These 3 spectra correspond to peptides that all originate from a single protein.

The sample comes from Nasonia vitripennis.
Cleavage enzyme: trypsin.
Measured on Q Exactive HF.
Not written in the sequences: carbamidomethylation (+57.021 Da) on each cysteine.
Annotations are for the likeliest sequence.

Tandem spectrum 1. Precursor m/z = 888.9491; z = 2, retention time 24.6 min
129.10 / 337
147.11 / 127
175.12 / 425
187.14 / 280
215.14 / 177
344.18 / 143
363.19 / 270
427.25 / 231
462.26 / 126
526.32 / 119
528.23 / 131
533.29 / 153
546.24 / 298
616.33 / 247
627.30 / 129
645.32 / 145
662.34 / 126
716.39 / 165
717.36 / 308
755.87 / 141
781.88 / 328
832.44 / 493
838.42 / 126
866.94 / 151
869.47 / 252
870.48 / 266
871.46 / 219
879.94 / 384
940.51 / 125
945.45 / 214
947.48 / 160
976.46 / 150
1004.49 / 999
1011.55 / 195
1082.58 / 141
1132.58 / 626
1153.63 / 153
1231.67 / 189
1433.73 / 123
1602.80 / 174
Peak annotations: 175.12 -> y(1) +R; 832.44 -> y(7); 947.48 -> y(8) +D; 1004.49 -> y(9) +G; 1132.58 -> y(10) +K; 1231.67 -> y(11) +V; 616.33 -> y(11)(2+); 1433.73 -> y(13) +SD; 717.36 -> y(13)(2+); 781.88 -> y(14)(2+) +E; 838.42 -> y(15)(2+) +L; 215.14 -> b(2) +TL; 344.18 -> b(3) +E; 546.24 -> b(5) +SD; 645.32 -> b(6) +V; 945.45 -> b(9) +KGD; 1602.80 -> b(15); 528.23 -> b(5)-H2O; 627.30 -> b(6)-H2O; 187.14 -> a(2); 879.94 -> precursor-H2O(2+)
Best candidate: TLESDVKGDTSGHFKR - 99%

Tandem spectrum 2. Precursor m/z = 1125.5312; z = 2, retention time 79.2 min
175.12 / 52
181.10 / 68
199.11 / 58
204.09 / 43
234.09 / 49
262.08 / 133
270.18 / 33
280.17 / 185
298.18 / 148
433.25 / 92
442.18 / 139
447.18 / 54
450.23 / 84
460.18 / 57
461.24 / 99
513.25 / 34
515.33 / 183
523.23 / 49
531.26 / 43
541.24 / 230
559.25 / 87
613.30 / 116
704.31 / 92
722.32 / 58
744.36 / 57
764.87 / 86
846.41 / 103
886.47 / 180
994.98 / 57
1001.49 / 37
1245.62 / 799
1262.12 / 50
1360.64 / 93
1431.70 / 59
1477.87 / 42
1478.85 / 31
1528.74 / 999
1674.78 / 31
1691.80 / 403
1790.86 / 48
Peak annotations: 175.12 -> y(1) +R; 515.33 -> y(5); 886.47 -> y(9); 1001.49 -> y(10) +D; 1245.62 -> y(12) +PF; 1360.64 -> y(13) +D; 1431.70 -> y(14) +A; 1528.74 -> y(15) +P; 764.87 -> y(15)(2+); 1691.80 -> y(16) +Y; 846.41 -> y(16)(2+); 1790.86 -> y(17) +V; 994.98 -> y(19)(2+) +PT; 262.08 -> b(2) +CT; 460.18 -> b(4) +PT; 559.25 -> b(5) +V; 722.32 -> b(6) +Y; 1674.78 -> y(16)-NH3; 442.18 -> b(4)-H2O; 541.24 -> b(5)-H2O; 704.31 -> b(6)-H2O; 234.09 -> a(2); 531.26 -> a(5); 181.10 -> int TP-H2O; 199.11 -> int TP; 270.18 -> int GVL; 280.17 -> int PTV-H2O; 298.18 -> int PTV
Best candidate: CTPTVYPADPFDANADAGVLR - 99%

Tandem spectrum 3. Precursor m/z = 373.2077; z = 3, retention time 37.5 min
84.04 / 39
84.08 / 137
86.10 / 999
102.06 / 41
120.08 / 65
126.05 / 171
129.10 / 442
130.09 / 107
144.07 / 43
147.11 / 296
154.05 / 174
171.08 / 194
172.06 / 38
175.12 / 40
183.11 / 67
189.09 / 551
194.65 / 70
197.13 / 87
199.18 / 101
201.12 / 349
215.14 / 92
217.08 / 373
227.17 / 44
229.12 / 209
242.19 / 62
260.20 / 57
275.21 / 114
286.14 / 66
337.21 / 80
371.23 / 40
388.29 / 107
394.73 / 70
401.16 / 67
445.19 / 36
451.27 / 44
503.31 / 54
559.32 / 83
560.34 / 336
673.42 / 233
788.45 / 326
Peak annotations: 147.11 -> y(1) +K; 275.21 -> y(2) +K; 388.29 -> y(3) +I; 194.65 -> y(3)(2+); 503.31 -> y(4) +D; 560.34 -> y(5) +G; 673.42 -> y(6) +L; 337.21 -> y(6)(2+); 788.45 -> y(7) +D; 394.73 -> y(7)(2+); 451.27 -> y(8)(2+) +I; 217.08 -> b(2) +SE; 445.19 -> b(4) +ID; 129.10 -> y(1)-H2O; 130.09 -> y(1)-NH3; 189.09 -> a(2); 201.12 -> int ID-CO; 229.12 -> int ID; 242.19 -> int IK; 286.14 -> int DLG; 401.16 -> int DLGD; 84.04 -> immonium E-H2O; 84.08 -> immonium K-NH3; 86.10 -> immonium L/I; 102.06 -> immonium E
Best candidate: SEIDLGDIKK - 99%

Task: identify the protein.
Annexin (100113651, A0A7M7GD71).

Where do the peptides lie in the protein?
CTPTVYPADPFDANADAGVLR (11-31), TLESDVKGDTSGHFKR (142-157), SEIDLGDIKK (283-292).

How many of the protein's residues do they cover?
Residues covered: 47; residues in the protein: 324; coverage: 15%.